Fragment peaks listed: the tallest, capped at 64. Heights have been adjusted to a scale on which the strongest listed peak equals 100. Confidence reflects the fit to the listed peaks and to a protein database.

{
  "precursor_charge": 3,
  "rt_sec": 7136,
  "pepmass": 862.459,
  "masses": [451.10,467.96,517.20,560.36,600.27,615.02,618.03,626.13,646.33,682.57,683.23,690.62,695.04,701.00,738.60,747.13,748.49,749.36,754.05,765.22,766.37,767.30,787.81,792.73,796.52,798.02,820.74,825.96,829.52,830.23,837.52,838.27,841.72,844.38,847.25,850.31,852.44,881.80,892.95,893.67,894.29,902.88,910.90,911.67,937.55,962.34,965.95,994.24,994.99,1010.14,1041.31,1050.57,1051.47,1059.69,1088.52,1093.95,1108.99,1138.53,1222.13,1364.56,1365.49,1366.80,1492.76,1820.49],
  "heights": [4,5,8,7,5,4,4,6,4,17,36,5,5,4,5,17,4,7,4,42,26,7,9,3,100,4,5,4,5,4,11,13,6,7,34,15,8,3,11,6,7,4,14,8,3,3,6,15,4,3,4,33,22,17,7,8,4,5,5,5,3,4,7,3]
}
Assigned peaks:
467.96  y4
765.22  y7
892.95  y8
994.24  y9
646.33  b3
850.31  b5
937.55  b6
1364.56  b10
683.23  b10^2
1492.76  b11
796.52  b12^2
847.25  b13^2
910.90  b14^2
1010.14  b16^2
1059.69  b17^2
451.10  y4-NH3
747.13  b11^2 or y7-H2O
787.81  b12-H2O^2 or b12-NH3^2
838.27  b13-H2O^2 or b13-NH3^2
1050.57  b7 or b17-H2O^2
766.37  y7 iso1
1365.49  b10 iso1
Best hit: [+304.2071]-LLDFGSLSNLQVTQPTVGMNF
Certainty: firm, 99%
Mods: a TMTpro tag on the N-terminus
Molecular formula: C110[13C]7H186N26[15N]2O35S
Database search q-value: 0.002
Protein match: Small ribosomal subunit protein eS17 (RPS17, P08708)
Location: 108-128
Taxon: Homo sapiens
Measured neutral mass: 2584.355 Da

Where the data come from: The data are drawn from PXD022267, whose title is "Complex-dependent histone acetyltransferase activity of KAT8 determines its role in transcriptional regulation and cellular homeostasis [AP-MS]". organism=Homo sapiens. Recorded for this sample: strain: THP-1; material: cells, anti-FLAG immunoprecipitate; treatment: anti-FLAG pull-down; mixed bait: parental, FLAG-KANSL2, FLAG-KANSL3, FLAG-KAT8. Digestion of the proteins employed trypsin. Data were collected with CID fragmentation on Orbitrap Fusion Lumos. Fragments were measured at unit resolution, so match them within 0.5 m/z.